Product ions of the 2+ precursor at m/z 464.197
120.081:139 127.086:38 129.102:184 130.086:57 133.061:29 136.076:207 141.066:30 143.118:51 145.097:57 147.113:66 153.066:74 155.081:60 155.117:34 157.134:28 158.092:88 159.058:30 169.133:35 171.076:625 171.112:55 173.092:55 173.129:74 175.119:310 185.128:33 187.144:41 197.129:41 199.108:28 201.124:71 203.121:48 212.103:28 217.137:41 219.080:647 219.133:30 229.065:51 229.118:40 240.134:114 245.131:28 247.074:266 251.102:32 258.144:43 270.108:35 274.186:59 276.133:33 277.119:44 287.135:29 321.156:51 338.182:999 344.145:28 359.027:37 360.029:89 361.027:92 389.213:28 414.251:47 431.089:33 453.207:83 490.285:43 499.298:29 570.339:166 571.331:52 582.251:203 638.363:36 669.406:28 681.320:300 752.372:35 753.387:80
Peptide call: DMVEDYR
Chance of being right: 99%
Formula: C38H58N10O15S; Monoisotopic mass: 926.3804 Da; Share of listed intensity explained: 51%; Cleavages seen: 5 of 6; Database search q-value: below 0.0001; Protein's organism: Homo sapiens
Fragment assignments: 136.076: Imm-Y, 158.092: y1-NH3, 175.119: y1, 201.124: int VE-CO, 219.080: a2, 229.065: b2-H2O, 229.118: int VE, 247.074: b2, 321.156: y2-NH3, 338.182: y2, 344.145: int VED, 453.207: y3, 582.251: y4, 681.320: y5

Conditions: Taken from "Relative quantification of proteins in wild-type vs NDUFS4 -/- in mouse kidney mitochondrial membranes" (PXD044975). The material is from Mus musculus. Recorded for this sample: material: kidney mitochondrial membranes; genotype: wild type; health: healthy; time: age 4-5 weeks. Protease: trypsin. Fragment spectra were generated by HCD and measured on Q Exactive HF.